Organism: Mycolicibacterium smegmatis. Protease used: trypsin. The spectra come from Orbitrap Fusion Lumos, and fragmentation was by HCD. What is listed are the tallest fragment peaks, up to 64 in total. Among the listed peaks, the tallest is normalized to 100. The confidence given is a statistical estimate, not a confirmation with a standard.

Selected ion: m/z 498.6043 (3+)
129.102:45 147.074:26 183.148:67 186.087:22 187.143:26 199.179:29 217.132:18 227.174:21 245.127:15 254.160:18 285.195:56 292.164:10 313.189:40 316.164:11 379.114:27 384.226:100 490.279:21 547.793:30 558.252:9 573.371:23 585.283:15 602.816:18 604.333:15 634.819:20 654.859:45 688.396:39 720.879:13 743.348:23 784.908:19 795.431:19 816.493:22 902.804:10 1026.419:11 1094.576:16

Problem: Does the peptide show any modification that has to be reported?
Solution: The answer is no.

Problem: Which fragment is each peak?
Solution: b2 at 186.087 | y8^2 at 490.279 | y9^2 at 547.793 | y5 at 573.371 | y10^2 at 604.333 | y11^2 at 654.859 | y6 at 688.396 | y7 at 816.493 | y9 at 1094.576

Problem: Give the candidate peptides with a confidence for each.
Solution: GQTIDYKDTALLR (0.99)